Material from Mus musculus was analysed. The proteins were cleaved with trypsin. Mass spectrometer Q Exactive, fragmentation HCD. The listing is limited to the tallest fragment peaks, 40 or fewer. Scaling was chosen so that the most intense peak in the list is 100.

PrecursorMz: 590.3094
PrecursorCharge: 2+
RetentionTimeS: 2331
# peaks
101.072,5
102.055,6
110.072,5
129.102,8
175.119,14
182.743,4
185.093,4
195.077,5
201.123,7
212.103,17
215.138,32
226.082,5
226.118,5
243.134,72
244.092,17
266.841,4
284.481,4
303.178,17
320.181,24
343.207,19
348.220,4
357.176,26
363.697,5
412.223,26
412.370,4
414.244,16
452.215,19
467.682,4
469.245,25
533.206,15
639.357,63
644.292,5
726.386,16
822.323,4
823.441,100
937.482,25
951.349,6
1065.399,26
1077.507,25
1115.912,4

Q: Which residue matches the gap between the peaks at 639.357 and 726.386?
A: That is a gap of 87.029, so it matches serine (S) (residue mass 87.032).

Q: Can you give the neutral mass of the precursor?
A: It is 1178.604 Da, since (m/z − 1.00728) × 2 gives that value.

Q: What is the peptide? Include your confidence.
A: LENPSPQAPAR (confident, 99%)

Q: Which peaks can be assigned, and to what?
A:
m/z 175.12: y1
m/z 343.21: y3
m/z 414.24: y4
m/z 639.36: y6
m/z 320.18: y6^2
m/z 726.39: y7
m/z 363.70: y7^2
m/z 823.44: y8
m/z 412.22: y8^2
m/z 937.48: y9
m/z 469.25: y9^2
m/z 243.13: b2
m/z 357.18: b3
m/z 215.14: a2
m/z 185.09: int PS
m/z 212.10: int NP
m/z 226.08: int EN-H2O
m/z 226.12: int PQ
m/z 244.09: int EN
m/z 101.07: Imm-Q
m/z 102.06: Imm-E

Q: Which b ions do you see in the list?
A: b2 and b3.

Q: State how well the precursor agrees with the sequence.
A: Using the theoretical m/z of 590.3095, one obtains an error of -0.1 ppm.

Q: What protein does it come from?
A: ProSAAS (Pcsk1n, Q9QXV0), residues 243 to 253.